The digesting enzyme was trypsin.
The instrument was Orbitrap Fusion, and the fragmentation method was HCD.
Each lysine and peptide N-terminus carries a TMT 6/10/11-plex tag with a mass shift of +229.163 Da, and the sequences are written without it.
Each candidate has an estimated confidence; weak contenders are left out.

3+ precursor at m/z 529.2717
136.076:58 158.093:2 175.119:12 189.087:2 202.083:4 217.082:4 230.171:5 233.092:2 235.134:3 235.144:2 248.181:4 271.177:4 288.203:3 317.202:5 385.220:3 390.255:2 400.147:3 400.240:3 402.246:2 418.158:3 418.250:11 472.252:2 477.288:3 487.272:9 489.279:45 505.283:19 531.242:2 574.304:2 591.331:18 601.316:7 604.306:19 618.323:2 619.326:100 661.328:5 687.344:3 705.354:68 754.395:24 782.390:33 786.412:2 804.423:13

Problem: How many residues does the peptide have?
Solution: It has 12 residues.

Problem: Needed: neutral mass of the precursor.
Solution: (m/z − 1.00728) × 3 = 1584.793 Da.

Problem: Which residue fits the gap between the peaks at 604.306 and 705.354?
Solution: Gap: 101.048 | Match: threonine (T) | Residue mass: 101.048

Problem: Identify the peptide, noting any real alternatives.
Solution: {"STSNYVTDSNIR": 0.99}

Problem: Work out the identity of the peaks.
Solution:
mz,ion
619.326,b4
705.354,y6
136.076,immonium Y
489.279,y4
782.390,b5
754.395,a5
505.283,b3
604.306,y5
591.331,a4
804.423,y7
175.119,y1
418.250,b2
487.272,b3-H2O
601.316,b4-H2O
230.171,cleaved tag
317.202,b1
202.083,internal SN
217.082,internal TD
271.177,y2-NH3
418.158,internal TDSN
288.203,y2
687.344,y6-H2O
477.288,a3
385.220,y3-NH3
400.240,b2-H2O
402.246,y3
786.412,y7-H2O
158.093,y1-NH3
189.087,internal TS
472.252,y4-NH3
390.255,a2

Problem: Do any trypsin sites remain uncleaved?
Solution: No missed sites.